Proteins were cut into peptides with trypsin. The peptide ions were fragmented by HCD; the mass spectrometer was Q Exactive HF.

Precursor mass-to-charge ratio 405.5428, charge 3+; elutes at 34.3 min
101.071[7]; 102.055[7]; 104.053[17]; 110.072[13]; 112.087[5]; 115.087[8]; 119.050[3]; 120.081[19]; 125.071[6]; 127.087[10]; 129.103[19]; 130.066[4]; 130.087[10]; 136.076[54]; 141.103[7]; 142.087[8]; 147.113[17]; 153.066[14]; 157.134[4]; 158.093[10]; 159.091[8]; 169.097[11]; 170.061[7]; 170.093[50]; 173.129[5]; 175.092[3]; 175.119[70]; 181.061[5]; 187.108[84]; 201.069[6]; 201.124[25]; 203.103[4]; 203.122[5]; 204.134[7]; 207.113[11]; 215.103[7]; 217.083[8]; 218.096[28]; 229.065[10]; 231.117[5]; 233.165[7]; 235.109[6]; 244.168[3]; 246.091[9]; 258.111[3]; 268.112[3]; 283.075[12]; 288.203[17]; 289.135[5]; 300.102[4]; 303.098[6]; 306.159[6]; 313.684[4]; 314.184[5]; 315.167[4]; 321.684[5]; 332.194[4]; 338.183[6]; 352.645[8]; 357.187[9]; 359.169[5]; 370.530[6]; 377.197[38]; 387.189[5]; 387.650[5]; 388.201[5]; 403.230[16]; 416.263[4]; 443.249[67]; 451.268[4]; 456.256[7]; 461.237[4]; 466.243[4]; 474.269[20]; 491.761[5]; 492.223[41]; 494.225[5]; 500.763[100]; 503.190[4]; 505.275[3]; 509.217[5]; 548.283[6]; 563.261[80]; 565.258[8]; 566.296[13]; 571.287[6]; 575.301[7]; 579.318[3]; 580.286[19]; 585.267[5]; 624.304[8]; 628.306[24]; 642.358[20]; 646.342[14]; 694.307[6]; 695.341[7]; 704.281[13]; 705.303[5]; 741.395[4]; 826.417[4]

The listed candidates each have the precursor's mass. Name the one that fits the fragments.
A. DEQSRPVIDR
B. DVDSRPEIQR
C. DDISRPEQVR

Answer: B

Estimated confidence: probable
Interpreted peaks:
175.119  y(1)
416.263  y(3)
642.358  y(5)
321.684  y(5)²⁺
443.249  y(7)²⁺
500.763  y(8)²⁺
215.103  b(2)
158.093  y(1)-NH3
491.761  y(8)-H2O²⁺
187.108  a(2)
359.169  DSR internal
101.071  Q immonium
102.055  E immonium
112.087  R-NH3 immonium
Likely also present: NMADAMR (2+, m/z 404.68): b(2) 246.091, y(2) 306.159, y(3) 377.197, y(4) 492.223, b(5) 503.190, y(5) 563.261, y(6) 694.307